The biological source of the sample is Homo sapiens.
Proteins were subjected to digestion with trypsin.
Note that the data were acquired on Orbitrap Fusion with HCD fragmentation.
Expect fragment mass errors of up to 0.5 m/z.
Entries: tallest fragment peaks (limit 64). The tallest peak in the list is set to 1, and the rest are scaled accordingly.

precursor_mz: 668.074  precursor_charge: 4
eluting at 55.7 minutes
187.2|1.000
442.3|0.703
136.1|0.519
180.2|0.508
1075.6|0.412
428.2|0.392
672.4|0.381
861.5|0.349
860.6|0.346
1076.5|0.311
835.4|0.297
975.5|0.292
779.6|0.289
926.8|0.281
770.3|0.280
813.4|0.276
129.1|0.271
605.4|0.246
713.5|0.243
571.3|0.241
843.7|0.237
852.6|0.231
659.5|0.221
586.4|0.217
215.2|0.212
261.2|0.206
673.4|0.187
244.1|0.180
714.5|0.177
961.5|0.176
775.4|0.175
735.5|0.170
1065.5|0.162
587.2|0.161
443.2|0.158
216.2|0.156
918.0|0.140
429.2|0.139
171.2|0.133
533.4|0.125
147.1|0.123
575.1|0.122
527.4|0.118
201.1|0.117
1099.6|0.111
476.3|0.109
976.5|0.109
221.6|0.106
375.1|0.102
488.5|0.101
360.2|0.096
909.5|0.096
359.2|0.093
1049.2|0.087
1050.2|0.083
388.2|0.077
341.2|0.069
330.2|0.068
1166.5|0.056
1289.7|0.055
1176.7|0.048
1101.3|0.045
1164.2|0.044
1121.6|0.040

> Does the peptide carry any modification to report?
None to report.

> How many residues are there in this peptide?
22 residues.

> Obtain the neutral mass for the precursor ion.
Taking the proton mass 1.00728 off the m/z and then multiplying by 4 gives 2668.267 Da.

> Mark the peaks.
129.1 -> y1-18, 136.1 -> immonium Y, 147.1 -> y1, 187.2 -> a2, 215.2 -> b2, 488.5 -> y8^2, 775.4 -> y6, 779.6 -> y13^2, 860.6 -> y14^2, 926.8 -> y15^2, 975.5 -> y8, 976.5 -> y8 13C, 1049.2 -> y17^2, 1099.6 -> y18^2, 1164.2 -> y19^2, 1289.7 -> y11

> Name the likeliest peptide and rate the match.
TLQETNMMYMHNTVSLEEELKK
Estimated confidence: 0.99

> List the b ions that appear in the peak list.
b2.